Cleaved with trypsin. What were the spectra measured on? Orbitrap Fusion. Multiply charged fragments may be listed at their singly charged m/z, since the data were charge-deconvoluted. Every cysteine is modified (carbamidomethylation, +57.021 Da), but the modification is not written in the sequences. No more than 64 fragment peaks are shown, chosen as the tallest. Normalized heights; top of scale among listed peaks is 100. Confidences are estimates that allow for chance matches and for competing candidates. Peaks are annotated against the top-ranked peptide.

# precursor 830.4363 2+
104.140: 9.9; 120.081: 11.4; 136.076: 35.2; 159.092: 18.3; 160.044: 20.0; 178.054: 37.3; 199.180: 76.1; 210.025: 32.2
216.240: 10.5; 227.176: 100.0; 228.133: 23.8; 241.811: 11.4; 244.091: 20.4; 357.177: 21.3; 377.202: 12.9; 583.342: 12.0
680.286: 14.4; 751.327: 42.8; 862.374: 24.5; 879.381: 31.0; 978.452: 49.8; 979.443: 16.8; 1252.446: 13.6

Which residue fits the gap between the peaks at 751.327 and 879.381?
The residue matching the gap of 128.054 is glutamine (Q), residue mass 128.059.

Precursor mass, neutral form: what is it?
Neutral mass: 1658.858 Da; formula: (m/z − 1.00728) × 2.

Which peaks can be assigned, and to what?
m/z 199.180: a2
m/z 227.176: b2
m/z 228.133: internal LN
m/z 244.091: internal NE
m/z 357.177: internal LNE
m/z 377.202: y3
m/z 583.342: b5
m/z 680.286: y6
m/z 751.327: y7
m/z 879.381: y8
m/z 978.452: y9

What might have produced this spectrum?
ILLNEVVQAGDMTEK, probability 99%

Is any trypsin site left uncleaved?
No missed cleavages.

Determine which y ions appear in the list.
y3, y6, y7, y8 and y9.